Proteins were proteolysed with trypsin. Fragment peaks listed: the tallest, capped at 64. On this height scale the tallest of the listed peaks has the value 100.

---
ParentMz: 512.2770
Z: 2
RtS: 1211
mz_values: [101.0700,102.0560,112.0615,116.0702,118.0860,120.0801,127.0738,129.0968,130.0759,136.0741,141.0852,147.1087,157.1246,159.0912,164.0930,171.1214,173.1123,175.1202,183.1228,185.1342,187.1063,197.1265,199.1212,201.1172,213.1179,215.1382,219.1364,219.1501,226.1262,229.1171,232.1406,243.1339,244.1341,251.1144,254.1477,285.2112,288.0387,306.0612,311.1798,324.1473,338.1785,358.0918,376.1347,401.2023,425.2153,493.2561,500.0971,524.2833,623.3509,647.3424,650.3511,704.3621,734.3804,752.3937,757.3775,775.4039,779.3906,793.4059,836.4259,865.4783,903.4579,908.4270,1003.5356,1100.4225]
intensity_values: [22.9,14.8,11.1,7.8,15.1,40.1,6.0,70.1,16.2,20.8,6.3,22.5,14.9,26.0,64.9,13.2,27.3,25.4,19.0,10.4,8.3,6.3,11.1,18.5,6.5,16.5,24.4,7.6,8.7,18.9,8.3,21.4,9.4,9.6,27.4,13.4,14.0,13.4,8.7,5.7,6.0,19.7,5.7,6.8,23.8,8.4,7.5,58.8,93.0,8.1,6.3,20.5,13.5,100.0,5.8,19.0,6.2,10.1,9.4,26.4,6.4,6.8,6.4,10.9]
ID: ASLEVVSYR
Reliability: very strong, 99%
Mods: none
Formula: C45H74N12O15
Theoretical neutral mass: 1022.5397 Da
Precursor mass error: -0.2 ppm
Share of listed intensity explained: 35%
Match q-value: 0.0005
Measured neutral mass: 1022.539 Da
Residues the ladder does not order: A1-S2
Interpreted peaks:
  175.1202 y1
  338.1785 y2
  425.2153 y3
  524.2833 y4
  623.3509 y5
  752.3937 y6
  865.4783 y7
  401.2023 b4
  734.3804 y6-H2O
  254.1477 b3-H2O
  102.0560 imm. E
  136.0741 imm. Y